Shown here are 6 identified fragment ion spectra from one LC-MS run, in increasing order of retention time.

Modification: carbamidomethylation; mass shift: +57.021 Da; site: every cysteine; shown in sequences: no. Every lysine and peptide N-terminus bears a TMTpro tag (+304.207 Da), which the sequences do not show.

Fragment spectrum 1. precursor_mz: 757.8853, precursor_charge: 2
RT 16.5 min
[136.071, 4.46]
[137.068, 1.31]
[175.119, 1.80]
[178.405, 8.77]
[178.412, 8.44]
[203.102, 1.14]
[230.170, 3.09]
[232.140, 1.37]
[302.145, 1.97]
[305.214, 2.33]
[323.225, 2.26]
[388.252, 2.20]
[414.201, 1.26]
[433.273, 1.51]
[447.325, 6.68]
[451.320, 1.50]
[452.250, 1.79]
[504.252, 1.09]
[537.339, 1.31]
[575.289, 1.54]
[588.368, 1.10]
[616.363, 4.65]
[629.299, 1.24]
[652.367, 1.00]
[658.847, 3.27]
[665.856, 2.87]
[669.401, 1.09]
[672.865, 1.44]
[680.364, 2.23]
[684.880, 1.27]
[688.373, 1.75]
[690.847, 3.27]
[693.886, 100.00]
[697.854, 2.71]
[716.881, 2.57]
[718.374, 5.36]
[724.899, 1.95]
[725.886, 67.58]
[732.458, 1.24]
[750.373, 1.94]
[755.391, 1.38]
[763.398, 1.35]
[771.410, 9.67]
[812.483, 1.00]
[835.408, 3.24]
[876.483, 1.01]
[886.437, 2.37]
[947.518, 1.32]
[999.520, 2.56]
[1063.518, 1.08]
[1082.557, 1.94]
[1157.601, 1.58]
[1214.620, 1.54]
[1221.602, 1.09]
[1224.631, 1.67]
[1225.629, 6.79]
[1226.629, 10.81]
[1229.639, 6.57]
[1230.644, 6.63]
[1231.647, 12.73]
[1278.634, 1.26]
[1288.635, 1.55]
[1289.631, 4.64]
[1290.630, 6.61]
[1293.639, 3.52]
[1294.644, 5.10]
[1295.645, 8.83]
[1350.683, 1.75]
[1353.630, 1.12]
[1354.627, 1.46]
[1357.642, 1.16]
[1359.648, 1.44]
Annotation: parent-CH4SO 2+ 725.886 | y8-CH4SO 771.410 | b3-CH4SO 616.363 | y8 835.408 | y10-CH4SO 999.520 | y9-CH4SO 886.437 | tag ion 305.214 | b3 680.364 | y3-NH3 302.145 | b7 1082.557 | y1 175.119 | b1 452.250 | y7 688.373 | y6 575.289 | y2 232.140 | b4-CH4SO 763.398 | b6-CH4SO 947.518 | a2 537.339 | y5 504.252 | y10 1063.518 | b5-CH4SO 876.483 | a3 652.367
Top candidate: M[Oxidation]IDM[Oxidation]LAANSGR (highly likely, 90%)
Calculated mass: 1513.7553 Da
Precursor mass error: +0.5 ppm
Intensity explained: 30%
Order not fixed by the main ion series: I2-D3, N8-S9

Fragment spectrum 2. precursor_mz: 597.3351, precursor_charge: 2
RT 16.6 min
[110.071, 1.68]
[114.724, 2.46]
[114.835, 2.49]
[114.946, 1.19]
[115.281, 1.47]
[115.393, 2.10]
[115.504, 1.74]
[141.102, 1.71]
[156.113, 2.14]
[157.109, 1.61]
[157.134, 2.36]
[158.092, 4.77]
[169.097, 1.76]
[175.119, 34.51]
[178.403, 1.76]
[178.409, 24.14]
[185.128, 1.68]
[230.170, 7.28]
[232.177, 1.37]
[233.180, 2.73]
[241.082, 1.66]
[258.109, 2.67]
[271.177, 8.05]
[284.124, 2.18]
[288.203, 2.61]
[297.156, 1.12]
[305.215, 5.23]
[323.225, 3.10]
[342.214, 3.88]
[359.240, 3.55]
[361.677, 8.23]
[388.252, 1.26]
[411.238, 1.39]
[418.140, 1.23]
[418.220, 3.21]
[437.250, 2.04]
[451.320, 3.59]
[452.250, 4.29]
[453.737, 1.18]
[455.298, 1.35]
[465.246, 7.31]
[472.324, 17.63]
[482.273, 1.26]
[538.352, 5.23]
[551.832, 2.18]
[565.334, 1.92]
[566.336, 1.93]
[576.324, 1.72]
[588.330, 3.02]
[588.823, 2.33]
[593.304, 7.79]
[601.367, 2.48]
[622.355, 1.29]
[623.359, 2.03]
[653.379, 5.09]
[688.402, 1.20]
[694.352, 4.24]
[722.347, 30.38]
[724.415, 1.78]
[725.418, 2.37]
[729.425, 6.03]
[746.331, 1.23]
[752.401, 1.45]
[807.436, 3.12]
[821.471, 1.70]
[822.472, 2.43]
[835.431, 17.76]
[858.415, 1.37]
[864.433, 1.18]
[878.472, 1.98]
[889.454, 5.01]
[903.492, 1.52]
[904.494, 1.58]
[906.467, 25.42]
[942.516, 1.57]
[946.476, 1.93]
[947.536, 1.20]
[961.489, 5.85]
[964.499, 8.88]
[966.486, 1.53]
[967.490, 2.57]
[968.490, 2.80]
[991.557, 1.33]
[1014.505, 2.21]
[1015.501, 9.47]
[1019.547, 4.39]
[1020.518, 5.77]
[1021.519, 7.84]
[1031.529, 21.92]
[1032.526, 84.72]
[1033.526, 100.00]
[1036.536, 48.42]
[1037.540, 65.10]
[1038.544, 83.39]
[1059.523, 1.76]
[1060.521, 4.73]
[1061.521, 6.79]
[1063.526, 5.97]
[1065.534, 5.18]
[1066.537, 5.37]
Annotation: y1 175.119 | b3 722.347 | b5 906.467 | b4 835.431 | y4 472.324 | y2-NH3 271.177 | b2 593.304 | b1 465.246 | y6 729.425 | tag ion 305.215 | y1-NH3 158.092 | b6 1019.547 | a3 694.352 | y3-NH3 342.214 | y3 359.240 | a4 807.436 | parent-H2O 2+ 588.330 | y2 288.203 | y5 601.367 | parent-NH3 2+ 588.823 | a1 437.250 | a5 878.472 | y1-H2O 157.109 | y4-NH3 455.298 | a6 991.557
Top candidate: CQELALR (almost certain, 99%)
Calculated mass: 1192.6559 Da
Precursor mass error: -0.2 ppm
Intensity explained: 24%
Order not fixed by the main ion series: none

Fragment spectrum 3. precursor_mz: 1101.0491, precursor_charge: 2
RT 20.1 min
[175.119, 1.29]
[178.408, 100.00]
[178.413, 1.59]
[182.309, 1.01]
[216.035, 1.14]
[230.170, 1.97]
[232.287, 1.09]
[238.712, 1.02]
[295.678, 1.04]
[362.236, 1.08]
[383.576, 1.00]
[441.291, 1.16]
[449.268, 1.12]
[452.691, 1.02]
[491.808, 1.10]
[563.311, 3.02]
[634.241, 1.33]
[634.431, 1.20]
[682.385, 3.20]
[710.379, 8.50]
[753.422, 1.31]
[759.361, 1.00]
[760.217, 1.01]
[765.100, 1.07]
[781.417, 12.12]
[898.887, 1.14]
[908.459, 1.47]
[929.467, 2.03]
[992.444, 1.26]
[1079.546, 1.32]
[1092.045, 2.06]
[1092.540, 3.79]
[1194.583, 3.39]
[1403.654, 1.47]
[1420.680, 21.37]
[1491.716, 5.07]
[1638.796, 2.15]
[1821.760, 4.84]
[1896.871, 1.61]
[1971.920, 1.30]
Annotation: y13 1420.680 | b5 781.417 | b4 710.379 | y14 1491.716 | parent-NH3 2+ 1092.540 | y11 1194.583 | a4 682.385 | b3 563.311 | y15 1638.796 | parent-H2O 2+ 1092.045 | y8 908.459 | y13-NH3 1403.654 | a5 753.422 | y1 175.119 | b2 449.268 | b1 362.236
Top candidate: GSNFAPETGQTAGQFQTR (highly likely, 90%)
Calculated mass: 2200.0833 Da
Precursor mass error: +0.1 ppm
Intensity explained: 35%
Order not fixed by the main ion series: P6-E7, T8-Q10, T11-T17

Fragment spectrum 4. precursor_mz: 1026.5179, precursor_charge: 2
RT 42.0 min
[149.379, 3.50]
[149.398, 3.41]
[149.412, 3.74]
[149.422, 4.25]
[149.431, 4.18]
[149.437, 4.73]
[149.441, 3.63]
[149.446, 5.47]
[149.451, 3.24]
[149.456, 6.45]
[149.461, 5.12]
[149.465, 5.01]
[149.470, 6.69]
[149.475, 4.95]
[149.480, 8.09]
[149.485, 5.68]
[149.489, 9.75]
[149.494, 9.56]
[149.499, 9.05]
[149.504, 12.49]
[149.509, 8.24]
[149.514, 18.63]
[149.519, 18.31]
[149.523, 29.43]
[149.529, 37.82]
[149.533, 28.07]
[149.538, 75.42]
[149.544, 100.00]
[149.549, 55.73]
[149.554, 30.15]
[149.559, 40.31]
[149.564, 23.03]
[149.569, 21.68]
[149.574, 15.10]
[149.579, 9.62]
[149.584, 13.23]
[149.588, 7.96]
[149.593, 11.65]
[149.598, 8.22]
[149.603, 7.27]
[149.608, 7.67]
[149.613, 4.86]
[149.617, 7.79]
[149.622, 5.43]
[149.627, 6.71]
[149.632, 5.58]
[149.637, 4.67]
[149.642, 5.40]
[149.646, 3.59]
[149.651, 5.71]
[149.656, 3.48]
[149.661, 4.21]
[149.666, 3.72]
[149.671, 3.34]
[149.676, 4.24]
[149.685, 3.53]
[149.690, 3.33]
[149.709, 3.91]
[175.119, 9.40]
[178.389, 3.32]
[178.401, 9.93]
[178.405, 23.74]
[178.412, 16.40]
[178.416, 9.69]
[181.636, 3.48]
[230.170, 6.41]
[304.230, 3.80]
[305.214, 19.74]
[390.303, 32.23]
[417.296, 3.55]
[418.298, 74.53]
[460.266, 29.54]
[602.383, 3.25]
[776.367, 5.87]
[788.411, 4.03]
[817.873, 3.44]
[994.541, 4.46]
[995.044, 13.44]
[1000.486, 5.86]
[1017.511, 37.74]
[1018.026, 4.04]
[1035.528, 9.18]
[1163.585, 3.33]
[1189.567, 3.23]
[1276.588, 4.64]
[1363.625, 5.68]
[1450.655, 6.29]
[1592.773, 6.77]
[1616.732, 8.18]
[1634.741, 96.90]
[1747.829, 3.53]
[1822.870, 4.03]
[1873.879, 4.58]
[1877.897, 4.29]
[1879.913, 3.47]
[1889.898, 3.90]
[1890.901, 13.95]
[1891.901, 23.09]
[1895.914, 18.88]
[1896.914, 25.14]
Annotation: y16 1634.741 | b1 418.298 | y9 1017.511 | a1 390.303 | y3 460.266 | tag ion 305.214 | y1 175.119 | b8 1035.528 | y16-H2O 1616.732 | b14 1592.773 | y14 1450.655 | y7 776.367 | y9-NH3 1000.486 | y13 1363.625 | y12 1276.588 | y16 2+ 817.873 | b9 1163.585 | b3 602.383 | y11 1189.567
Top candidate: LPSSSSGDQLGSGDWVR (almost certain, 99%)
Calculated mass: 2051.0244 Da
Precursor mass error: -1.6 ppm
Intensity explained: 27%
Order not fixed by the main ion series: P2-S3, G7-D8, G11-D14, W15-V16

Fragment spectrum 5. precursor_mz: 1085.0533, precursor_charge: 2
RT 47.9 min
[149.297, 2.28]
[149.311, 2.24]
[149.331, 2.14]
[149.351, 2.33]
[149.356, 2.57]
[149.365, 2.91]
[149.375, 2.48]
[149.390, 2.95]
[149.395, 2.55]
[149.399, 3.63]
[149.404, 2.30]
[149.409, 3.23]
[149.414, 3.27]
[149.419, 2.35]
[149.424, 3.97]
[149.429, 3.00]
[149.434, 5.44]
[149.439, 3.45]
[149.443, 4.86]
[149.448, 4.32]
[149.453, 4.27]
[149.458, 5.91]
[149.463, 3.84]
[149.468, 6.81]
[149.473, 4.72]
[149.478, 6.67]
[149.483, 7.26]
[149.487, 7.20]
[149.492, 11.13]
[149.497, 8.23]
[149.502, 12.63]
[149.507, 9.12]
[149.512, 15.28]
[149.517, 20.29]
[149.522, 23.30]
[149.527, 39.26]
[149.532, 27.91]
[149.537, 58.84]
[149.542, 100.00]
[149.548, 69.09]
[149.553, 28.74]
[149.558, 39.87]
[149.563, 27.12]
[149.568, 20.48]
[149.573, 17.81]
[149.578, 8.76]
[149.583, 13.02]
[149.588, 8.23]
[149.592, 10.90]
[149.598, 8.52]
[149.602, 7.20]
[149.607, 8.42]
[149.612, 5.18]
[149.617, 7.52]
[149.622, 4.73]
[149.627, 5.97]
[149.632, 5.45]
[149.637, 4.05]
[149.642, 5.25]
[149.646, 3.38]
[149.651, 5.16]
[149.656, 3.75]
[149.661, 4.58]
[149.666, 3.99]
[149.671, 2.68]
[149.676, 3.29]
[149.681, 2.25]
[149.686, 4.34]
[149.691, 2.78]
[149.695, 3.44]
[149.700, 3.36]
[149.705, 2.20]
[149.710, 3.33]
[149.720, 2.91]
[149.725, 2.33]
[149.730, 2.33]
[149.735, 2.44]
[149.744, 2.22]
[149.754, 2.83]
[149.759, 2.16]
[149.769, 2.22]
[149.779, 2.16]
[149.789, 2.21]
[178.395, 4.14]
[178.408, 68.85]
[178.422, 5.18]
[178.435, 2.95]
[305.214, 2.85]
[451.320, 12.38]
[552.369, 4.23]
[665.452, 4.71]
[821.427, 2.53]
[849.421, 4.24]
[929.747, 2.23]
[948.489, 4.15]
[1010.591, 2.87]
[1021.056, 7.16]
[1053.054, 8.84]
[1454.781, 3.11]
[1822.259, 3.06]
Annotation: y1 451.320 | parent-CH4SO 2+ 1053.054 | y3 665.452 | b5 849.421 | y2 552.369 | b6 948.489 | y6-CH4SO 1010.591 | tag ion 305.214 | a5 821.427
Top candidate: NCNGVVM[Oxidation]M[Oxidation]FDITK (highly likely, 90%)
Calculated mass: 2168.0925 Da
Precursor mass error: -0.2 ppm
Intensity explained: 5%
Order not fixed by the main ion series: N1-V5, M7-D10

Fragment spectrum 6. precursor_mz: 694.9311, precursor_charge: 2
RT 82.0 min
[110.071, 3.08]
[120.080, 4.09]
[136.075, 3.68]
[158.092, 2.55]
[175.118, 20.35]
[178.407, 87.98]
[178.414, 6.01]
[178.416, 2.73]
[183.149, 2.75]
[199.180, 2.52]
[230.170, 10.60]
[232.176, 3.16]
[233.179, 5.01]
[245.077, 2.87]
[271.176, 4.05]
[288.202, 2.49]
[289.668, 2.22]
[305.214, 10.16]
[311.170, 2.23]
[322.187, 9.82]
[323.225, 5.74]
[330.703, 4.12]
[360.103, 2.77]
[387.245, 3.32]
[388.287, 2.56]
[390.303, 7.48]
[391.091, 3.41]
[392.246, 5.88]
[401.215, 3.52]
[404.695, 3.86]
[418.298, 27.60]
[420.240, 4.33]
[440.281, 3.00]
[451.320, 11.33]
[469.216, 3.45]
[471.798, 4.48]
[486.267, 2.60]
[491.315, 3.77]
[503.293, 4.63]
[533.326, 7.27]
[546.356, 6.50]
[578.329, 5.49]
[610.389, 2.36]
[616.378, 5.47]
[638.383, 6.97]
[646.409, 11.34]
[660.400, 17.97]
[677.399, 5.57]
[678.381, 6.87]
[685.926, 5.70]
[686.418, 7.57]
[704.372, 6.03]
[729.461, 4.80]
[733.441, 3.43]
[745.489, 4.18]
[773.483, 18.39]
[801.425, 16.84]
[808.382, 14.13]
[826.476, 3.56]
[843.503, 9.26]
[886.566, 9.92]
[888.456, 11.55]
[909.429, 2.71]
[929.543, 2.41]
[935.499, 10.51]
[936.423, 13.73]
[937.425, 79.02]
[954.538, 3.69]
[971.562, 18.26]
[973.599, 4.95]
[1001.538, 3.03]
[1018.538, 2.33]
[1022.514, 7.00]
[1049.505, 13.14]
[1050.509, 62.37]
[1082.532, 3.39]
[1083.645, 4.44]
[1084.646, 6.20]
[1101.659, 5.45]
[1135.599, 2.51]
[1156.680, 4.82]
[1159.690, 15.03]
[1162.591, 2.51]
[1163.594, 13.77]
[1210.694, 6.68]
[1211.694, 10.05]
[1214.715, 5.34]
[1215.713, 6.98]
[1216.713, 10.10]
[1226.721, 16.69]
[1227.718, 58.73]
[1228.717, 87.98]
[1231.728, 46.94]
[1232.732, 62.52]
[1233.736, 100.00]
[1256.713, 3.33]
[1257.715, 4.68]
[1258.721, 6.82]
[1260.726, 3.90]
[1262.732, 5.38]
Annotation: b1 418.298 | y1 175.118 | b4 773.483 | y8 971.562 | b3 660.400 | tag ion 305.214 | b5 886.566 | y7 843.503 | parent-NH3 2+ 686.418 | a1 390.303 | b2 546.356 | parent-H2O 2+ 685.926 | y5 616.378 | b7 1101.659 | b6 973.599 | y6 729.461 | y4 503.293 | b7-H2O 1083.645 | a4 745.489 | y2-NH3 271.176 | y8-NH3 954.538 | y7-NH3 826.476 | y4-NH3 486.267 | y1-NH3 158.092 | y2 288.202
Top candidate: LQNILSQLR (almost certain, 99%)
Calculated mass: 1387.8472 Da
Precursor mass error: +0.3 ppm
Intensity explained: 18%
Order not fixed by the main ion series: none

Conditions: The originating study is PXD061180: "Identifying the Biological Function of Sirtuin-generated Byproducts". Origin (species): Homo sapiens. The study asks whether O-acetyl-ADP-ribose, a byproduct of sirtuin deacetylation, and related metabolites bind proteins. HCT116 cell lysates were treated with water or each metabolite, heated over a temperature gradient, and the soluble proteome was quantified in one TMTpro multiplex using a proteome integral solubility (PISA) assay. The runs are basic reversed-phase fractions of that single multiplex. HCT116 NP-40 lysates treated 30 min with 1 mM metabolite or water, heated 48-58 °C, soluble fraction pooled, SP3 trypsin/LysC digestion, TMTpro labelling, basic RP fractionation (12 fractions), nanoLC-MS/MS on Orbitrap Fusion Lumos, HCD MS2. Sample conditions: strain: HCT116; material: cell lysate; extract: soluble fraction after 48-58 °C heat gradient; multiplexed treatments: water control, O-acetyl-ADP-ribose, ADP-ribose, nicotinamide, NAD, AMP (1 mM each). Digest: trypsin. Fragment spectra were generated by HCD and measured on Orbitrap Fusion Lumos.